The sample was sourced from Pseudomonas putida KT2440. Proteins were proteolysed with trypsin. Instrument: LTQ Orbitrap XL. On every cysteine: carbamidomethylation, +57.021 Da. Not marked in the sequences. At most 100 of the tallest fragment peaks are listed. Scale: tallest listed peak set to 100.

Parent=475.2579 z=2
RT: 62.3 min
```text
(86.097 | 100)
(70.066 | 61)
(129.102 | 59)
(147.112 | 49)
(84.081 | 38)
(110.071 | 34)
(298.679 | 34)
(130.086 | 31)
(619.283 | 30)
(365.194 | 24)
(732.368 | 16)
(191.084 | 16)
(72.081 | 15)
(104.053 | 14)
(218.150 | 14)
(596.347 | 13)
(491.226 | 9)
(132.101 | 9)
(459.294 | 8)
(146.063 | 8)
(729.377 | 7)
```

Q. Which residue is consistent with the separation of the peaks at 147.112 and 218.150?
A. Here the gap is 71.038, a match for alanine (A) with its residue mass of 71.037.

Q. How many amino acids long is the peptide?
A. It contains 8 residues.

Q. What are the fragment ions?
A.
147.112	y_1
218.150	y_2
459.294	y_4
596.347	y_5
298.679	y_5^2
491.226	b_4
619.283	b_5
732.368	b_6
129.102	y_1-H2O
130.086	y_1-NH3
84.081	immonium K-NH3
86.097	immonium L/I
110.071	immonium H

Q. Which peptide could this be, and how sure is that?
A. [Gln->pyro-Glu]-QEIHQLAK
Posterior probability: 99%

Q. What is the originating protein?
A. Universal stress protein (PP_2132, Q88L05), residues 94 to 101.

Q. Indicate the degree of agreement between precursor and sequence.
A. Theory gives m/z 475.2587; the error is then -1.7 ppm.